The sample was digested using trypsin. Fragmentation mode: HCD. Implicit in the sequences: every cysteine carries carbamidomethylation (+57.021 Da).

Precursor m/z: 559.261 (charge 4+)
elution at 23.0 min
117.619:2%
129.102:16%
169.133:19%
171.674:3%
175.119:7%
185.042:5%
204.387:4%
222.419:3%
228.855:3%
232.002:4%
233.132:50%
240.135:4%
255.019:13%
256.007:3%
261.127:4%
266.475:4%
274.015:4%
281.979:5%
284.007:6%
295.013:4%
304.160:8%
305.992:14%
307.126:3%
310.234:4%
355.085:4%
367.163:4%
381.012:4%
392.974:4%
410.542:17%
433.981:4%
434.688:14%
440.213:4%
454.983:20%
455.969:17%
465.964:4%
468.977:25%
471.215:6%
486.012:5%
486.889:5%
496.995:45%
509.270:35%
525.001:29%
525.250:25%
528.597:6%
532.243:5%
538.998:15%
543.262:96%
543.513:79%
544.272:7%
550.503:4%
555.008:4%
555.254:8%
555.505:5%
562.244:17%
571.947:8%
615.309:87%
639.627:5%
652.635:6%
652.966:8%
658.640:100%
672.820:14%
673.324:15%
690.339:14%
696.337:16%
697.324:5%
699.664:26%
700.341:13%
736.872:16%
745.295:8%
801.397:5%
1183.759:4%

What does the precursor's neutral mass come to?
Using (m/z − 1.00728) × 4, the mass is 2233.015 Da.

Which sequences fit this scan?
M(+15.99)LGGEEEKDPDAQKKEEER
Confidence: 99%

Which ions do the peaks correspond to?
175.119 [y1], 233.132 [a2], 261.127 [b2], 304.160 [y2], 410.542 [y10^3], 440.213 [b5-CH4SO], 509.270 [y8^2], 543.262 [precursor-CH4SO^4], 543.513 [precursor-CH4SO^4 isotope], 555.008 [precursor-NH3^4], 555.254 [precursor-NH3^4 isotope], 555.505 [precursor-NH3^4 2nd isotope], 562.244 [y4], 615.309 [y10^2], 639.627 [y16^3], 658.640 [y17^3], 672.820 [y11^2], 673.324 [y5-NH3], 690.339 [y5], 696.337 [y18^3], 736.872 [y12^2], 801.397 [y13^2]

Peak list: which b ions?
b2.

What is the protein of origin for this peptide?
Complexin-2 (CPLX2, Q6PUV4), residues 19 to 37.

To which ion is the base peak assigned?
The signal at m/z 658.640 corresponds to y17^3, namely the last 17 residues (GGEEEKDPDAQKKEEER), charge 3+.